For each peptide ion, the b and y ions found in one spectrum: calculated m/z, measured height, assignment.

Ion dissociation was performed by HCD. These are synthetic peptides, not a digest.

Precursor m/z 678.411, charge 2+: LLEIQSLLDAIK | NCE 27
1129.646/999 (y10+)
227.175/859 (b2+)
887.520/859 (y8+)
356.218/789 (b3+)
759.461/739 (y7+)
1000.604/669 (y9+)
559.345/220 (y5+)
672.429/180 (y6+)
446.261/170 (y4+)
469.302/140 (b4+)
147.113/120 (y1+)
331.234/90 (y3+)
621.869/80 (y11++)
1242.730/80 (y11+)
260.197/60 (y2+)
500.806/60 (y9++)
597.361/60 (b5+)
444.263/50 (y8++)
565.327/40 (y10++)
684.393/40 (b6+)
797.477/30 (b7+)
1096.625/20 (b10+)
1025.588/10 (b9+)

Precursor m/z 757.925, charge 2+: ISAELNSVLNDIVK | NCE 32
1001.563/999 (y9+)
701.419/699 (y6+)
887.520/599 (y8+)
401.203/589 (b4+)
1114.647/519 (y10+)
588.335/370 (y5+)
800.488/330 (y7+)
201.123/270 (b2+)
1243.689/210 (y11+)
1314.726/190 (y12+)
147.113/170 (y1+)
246.181/170 (y2+)
474.292/170 (y4+)
1401.758/150 (y13+)
272.160/130 (b3+)
359.265/110 (y3+)
514.287/70 (b5+)
628.330/50 (b6+)
557.827/20 (y10++)
715.362/20 (b7+)
814.430/20 (b8+)
1156.584/20 (b11+)

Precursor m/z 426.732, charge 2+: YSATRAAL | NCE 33
689.394/999 (y7+)
602.362/659 (y6+)
531.325/160 (y5+)
251.103/80 (b2+)
132.102/50 (y1+)
430.277/30 (y4+)
721.363/30 (b7+)
579.289/20 (b5+)
650.326/20 (b6+)

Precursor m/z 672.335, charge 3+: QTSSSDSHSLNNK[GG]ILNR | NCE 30
893.446/999 (y15++)
402.246/949 (y3+)
515.330/859 (y4+)
849.930/619 (y14++)
1185.670/490 (y9+)
985.554/420 (y7+)
230.114/340 (b2+)
289.162/330 (y2+)
705.384/330 (y11++)
806.414/320 (y13++)
871.511/300 (y6+)
943.969/290 (y16++)
175.119/250 (y1+)
661.868/240 (y10++)
762.898/230 (y12++)
1098.638/230 (y8+)
757.468/200 (y5+)
493.281/160 (y7++)
593.339/110 (y9++)

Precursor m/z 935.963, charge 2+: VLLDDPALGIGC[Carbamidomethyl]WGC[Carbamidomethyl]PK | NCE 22
1034.455/999 (y9+)
864.349/739 (y7+)
1315.629/739 (y12+)
556.298/519 (b5+)
837.472/470 (b8+)
213.160/430 (b2+)
658.318/330 (y12++)
829.887/280 (y15++)
724.388/260 (b7+)
244.166/240 (y2+)
1007.577/240 (b10+)
1147.539/230 (y10+)
977.433/180 (y8+)
894.493/160 (b9+)
441.271/150 (b4+)
1430.656/150 (y13+)
1545.682/150 (y14+)
326.244/140 (b3+)
461.218/110 (y4+)
647.297/100 (y5+)
404.196/90 (y3+)
807.328/90 (y6+)
1218.576/90 (y11+)
715.831/70 (y13++)
1627.761/70 (b15+)
1658.766/60 (y15+)
886.429/50 (y16++)
773.345/40 (y14++)
1064.599/40 (b11+)
653.350/30 (b6+)
1410.709/30 (b13+)
1467.730/30 (b14+)
1224.629/20 (b12+)

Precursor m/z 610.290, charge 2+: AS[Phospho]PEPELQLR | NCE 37
755.441/999 (y6+)
378.224/230 (y6++)
884.484/180 (y7+)
529.346/140 (y4+)
658.388/90 (y5+)
175.119/60 (y1+)
416.262/40 (y3+)
981.536/40 (y8+)
288.203/20 (y2+)
239.043/10 (b2+)

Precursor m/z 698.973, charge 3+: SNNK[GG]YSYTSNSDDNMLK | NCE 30
822.366/999 (y7+)
1023.441/999 (y9+)
936.409/919 (y8+)
202.082/649 (b2+)
735.334/500 (y6+)
1124.489/390 (y10+)
620.307/360 (y5+)
147.113/300 (y1+)
808.358/280 (b6+)
558.263/270 (b4+)
260.197/260 (y2+)
505.280/220 (y4+)
721.326/210 (b5+)
971.422/210 (b7+)
562.748/130 (y10++)
391.237/110 (y3+)
316.125/100 (b3+)
1287.552/100 (y11+)
1072.469/90 (b8+)
947.418/80 (y15++)
411.687/60 (y7++)
486.215/50 (b7++)
536.738/50 (b8++)
1374.584/50 (y12+)
404.683/40 (b6++)

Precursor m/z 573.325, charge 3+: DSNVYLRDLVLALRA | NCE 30
651.898/999 (y11++)
543.361/619 (y5+)
701.432/290 (y12++)
430.277/280 (y4+)
758.454/270 (y13++)
570.367/240 (y10++)
642.430/170 (y6+)
513.825/110 (y9++)
1076.537/110 (b9+)
317.109/100 (b3+)
963.453/100 (b8+)
359.240/90 (y3+)
416.178/80 (b4+)
203.066/70 (b2+)
1175.605/50 (b10+)